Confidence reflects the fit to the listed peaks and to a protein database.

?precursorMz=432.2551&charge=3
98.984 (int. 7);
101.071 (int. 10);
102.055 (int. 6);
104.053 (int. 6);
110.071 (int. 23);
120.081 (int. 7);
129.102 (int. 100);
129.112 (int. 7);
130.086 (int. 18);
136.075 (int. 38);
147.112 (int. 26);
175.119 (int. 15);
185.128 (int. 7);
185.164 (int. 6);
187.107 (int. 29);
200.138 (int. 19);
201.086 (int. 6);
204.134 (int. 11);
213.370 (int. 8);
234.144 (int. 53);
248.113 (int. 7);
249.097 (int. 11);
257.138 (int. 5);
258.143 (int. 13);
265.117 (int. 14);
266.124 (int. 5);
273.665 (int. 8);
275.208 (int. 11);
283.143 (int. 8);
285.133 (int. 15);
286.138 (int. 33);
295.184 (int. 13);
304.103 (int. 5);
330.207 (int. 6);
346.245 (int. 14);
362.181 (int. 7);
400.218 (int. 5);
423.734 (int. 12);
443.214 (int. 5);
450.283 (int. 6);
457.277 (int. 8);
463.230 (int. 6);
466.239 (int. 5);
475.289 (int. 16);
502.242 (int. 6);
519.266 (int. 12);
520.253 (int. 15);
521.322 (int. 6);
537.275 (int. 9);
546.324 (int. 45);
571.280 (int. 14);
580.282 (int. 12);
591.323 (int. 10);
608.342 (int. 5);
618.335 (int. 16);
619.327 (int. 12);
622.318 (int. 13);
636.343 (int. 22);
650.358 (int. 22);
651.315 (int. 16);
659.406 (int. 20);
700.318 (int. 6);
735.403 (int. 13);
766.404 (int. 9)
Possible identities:
- QHLTGVLAEAKK [0.99]
Modified residues: none
Error: +2.3 ppm
Intensity explained: 47%
Bond coverage: 8 of 11
Order taken from the database: Q1-H2, L3-G5
Fragment assignments:
98.984 (int. 7) = none;
101.071 (int. 10) = a1;
102.055 (int. 6) = immonium E;
104.053 (int. 6) = none;
110.071 (int. 23) = immonium H;
120.081 (int. 7) = none;
129.102 (int. 100) = y1-H2O;
129.112 (int. 7) = none;
130.086 (int. 18) = y1-NH3;
136.075 (int. 38) = none;
147.112 (int. 26) = y1;
175.119 (int. 15) = none;
185.128 (int. 7) = none;
185.164 (int. 6) = none;
187.107 (int. 29) = none;
200.138 (int. 19) = none;
201.086 (int. 6) = none;
204.134 (int. 11) = none;
213.370 (int. 8) = none;
234.144 (int. 53) = none;
248.113 (int. 7) = b2-H2O;
249.097 (int. 11) = b2-NH3;
257.138 (int. 5) = none;
258.143 (int. 13) = internal-TGV;
265.117 (int. 14) = none;
266.124 (int. 5) = b2;
273.665 (int. 8) = y5++;
275.208 (int. 11) = y2;
283.143 (int. 8) = none;
285.133 (int. 15) = none;
286.138 (int. 33) = none;
295.184 (int. 13) = none;
304.103 (int. 5) = none;
330.207 (int. 6) = y6++;
346.245 (int. 14) = y3;
362.181 (int. 7) = b3-NH3;
400.218 (int. 5) = internal-AEAK;
423.734 (int. 12) = none;
443.214 (int. 5) = none;
450.283 (int. 6) = none;
457.277 (int. 8) = y4-H2O;
463.230 (int. 6) = b4-NH3;
466.239 (int. 5) = none;
475.289 (int. 16) = y4;
502.242 (int. 6) = none;
519.266 (int. 12) = b5-H2O;
520.253 (int. 15) = b5-NH3;
521.322 (int. 6) = none;
537.275 (int. 9) = b5;
546.324 (int. 45) = y5;
571.280 (int. 14) = none;
580.282 (int. 12) = none;
591.323 (int. 10) = none;
608.342 (int. 5) = none;
618.335 (int. 16) = b6-H2O;
619.327 (int. 12) = none;
622.318 (int. 13) = none;
636.343 (int. 22) = b6;
650.358 (int. 22) = none;
651.315 (int. 16) = none;
659.406 (int. 20) = y6;
700.318 (int. 6) = none;
735.403 (int. 13) = none;
766.404 (int. 9) = none

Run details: The origin of the sample is Maribacter sp. MAR_2009_72. Recorded for this sample: strain: MAR_2009_72 (DSM 29384); material: cells; medium: HaHa_100V with 0.3 g/L casamino acids; treatment: galactose; dose: 2 g/L; time: harvest at OD600 0.25. Enzyme: trypsin. Instrument = Q Exactive HF; fragmentation = HCD.